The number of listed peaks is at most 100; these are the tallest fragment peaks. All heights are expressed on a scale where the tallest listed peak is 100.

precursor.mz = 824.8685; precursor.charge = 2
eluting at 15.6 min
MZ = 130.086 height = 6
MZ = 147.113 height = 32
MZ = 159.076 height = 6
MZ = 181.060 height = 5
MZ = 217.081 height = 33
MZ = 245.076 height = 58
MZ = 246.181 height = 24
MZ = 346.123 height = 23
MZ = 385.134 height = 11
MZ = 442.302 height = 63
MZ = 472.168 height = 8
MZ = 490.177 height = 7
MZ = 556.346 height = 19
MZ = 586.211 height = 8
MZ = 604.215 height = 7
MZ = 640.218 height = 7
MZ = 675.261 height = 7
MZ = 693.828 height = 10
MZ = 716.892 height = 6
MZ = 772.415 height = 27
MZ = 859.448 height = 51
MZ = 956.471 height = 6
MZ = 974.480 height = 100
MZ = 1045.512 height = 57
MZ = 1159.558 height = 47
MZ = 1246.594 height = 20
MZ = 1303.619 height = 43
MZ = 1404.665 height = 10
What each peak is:
m/z 130.09: y1-17
m/z 147.11: y1
m/z 159.08: internal TG
m/z 217.08: a2
m/z 245.08: b2
m/z 246.18: y2
m/z 346.12: b3
m/z 385.13: b4-18
m/z 442.30: y4
m/z 472.17: b5-18
m/z 490.18: b5
m/z 556.35: y5
m/z 586.21: b6-18
m/z 604.22: b6
m/z 675.26: b7
m/z 693.83: y14-18^2
m/z 772.42: y7
m/z 859.45: y8
m/z 956.47: y9-18
m/z 974.48: y9
m/z 1045.51: y10
m/z 1159.56: y11
m/z 1246.59: y12
m/z 1303.62: y13
m/z 1404.67: y14
Likeliest peptide: DETGSNADSSENPVVK - secure, 99%
Modifications: none
Elemental formula: C65H105N19O31
Monoisotopic mass: 1647.7224 Da
Precursor mass error: +0.0 ppm
Matched intensity: 97%
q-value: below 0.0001
Measured neutral mass: 1647.722 Da
Residues whose order the peaks leave open: D1-E2, S10-E11, P13-V14

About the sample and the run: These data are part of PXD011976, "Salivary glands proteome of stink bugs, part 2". Sample from Nezara viridula. Salivary glands from four mature females dissected, crushed and sonicated in extraction buffer; reduced, alkylated, cleaned up with a 2D Clean-Up Kit, digested in solution with trypsin; LC-MS/MS on Q Exactive Plus, positive ion mode. The enzyme used for digestion was trypsin. The instrument in this experiment was Q Exactive Plus.